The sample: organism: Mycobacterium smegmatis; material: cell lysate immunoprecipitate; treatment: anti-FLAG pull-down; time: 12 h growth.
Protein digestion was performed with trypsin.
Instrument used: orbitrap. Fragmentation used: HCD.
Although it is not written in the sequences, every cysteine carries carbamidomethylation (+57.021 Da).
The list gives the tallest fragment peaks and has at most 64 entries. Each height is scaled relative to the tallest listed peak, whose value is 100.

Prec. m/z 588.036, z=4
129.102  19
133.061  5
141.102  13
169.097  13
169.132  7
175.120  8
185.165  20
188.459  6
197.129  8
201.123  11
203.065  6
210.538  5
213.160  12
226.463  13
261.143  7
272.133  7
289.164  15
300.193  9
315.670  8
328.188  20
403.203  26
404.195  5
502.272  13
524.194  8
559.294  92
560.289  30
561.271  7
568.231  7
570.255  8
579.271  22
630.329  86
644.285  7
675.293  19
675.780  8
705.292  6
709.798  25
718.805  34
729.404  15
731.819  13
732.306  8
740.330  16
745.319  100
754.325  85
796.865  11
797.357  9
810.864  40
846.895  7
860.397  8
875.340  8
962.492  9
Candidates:
1. SDGQTVHASHVDDSALVAGVNNR (prob. 99%)
Modifications: none
Chemical formula: C95H153N33O37
Share of listed intensity explained: 68%
Cleavages seen: 11 of 22
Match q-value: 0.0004
Neutral mass: 2348.115 Da
Explained peaks:
* 745.319 = b15-H2O++
* 559.294 = y5
* 630.329 = y6
* 754.325 = b15++
* 810.864 = b16++
* 718.805 = b14++
* 403.203 = y3
* 709.798 = b14-H2O++
* 185.165 = int LV-CO
* 675.293 = b13++
* 729.404 = y7
* 289.164 = y2
* 502.272 = y4
* 213.160 = int LV
* 201.123 = int TV
* 570.255 = b6-H2O
* 175.120 = y1
* 315.670 = y6++
* 860.397 = b17++
* 272.133 = y2-NH3
* 203.065 = b2